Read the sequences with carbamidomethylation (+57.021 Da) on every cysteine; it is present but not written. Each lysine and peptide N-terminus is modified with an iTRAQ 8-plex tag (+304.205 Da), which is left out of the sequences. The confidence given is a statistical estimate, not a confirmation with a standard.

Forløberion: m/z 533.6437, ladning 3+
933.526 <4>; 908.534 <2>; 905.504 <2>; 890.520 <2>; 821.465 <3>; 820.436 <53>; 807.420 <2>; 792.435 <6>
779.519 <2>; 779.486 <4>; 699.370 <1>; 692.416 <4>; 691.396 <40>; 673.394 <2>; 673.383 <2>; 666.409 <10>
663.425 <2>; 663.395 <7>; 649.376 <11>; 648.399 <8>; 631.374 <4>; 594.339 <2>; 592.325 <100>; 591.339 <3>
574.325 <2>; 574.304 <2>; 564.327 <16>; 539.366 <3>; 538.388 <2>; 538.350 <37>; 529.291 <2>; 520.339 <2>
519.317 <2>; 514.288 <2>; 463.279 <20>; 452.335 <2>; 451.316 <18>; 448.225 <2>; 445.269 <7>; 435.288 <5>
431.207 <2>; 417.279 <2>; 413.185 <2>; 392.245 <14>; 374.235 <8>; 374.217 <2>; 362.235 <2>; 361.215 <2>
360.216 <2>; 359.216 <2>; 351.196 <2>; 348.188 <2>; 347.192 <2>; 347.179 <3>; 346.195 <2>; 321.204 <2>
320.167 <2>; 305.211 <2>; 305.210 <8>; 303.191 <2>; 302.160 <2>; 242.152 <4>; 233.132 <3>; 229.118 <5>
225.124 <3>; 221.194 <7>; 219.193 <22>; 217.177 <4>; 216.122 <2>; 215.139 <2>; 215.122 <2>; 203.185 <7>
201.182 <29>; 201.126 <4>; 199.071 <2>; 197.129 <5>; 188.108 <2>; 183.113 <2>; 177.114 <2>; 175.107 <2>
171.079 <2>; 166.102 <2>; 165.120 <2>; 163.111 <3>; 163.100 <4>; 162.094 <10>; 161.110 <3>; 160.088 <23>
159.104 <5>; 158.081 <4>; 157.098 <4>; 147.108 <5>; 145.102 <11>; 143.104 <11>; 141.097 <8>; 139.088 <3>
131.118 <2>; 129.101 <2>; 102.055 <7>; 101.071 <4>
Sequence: SAEVELQSK (very high)
Monoisotopic mass: 1597.9137 Da | Error: -2.7 ppm | Share of listed intensity explained: 57% | Backbone bonds with an ion: 8 of 8 | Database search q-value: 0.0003 | Species: Mus musculus | Precursor neutral mass: 1597.909 Da | Order taken from the database: none
Fragment annotation: 101.071 (Q immonium) | 102.055 (E immonium) | 229.118 (internal EV) | 242.152 (internal LQ) | 305.211 (cleaved tag) | 392.245 (b1) | 435.288 (a2) | 445.269 (b2-H2O) | 451.316 (y1) | 463.279 (b2) | 520.339 (y2-H2O) | 538.350 (y2) | 564.327 (a3) | 592.325 (b3) | 648.399 (y3-H2O) | 649.376 (y3-NH3) | 663.395 (a4) | 666.409 (y3) | 673.383 (b4-H2O) | 691.396 (b4) | 779.486 (y4) | 792.435 (a5) | 820.436 (b5) | 890.520 (y5-H2O) | 908.534 (y5) | 933.526 (b6)

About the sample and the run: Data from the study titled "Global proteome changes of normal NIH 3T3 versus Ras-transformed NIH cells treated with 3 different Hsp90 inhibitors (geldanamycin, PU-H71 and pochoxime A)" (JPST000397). The sample derives from Mus musculus. Sample details: material: cultured fibroblast cells; time: 24 h treatment; medium: DMEM with 10% fetal bovine serum; mixed in run: normal NIH-3T3 and Ras-transformed NIH-3T3 cells treated with vehicle (DMSO), geldanamycin, PU-H71 or pochoxime A. Proteins were cut into peptides with trypsin. Spectra from TripleTOF 5600.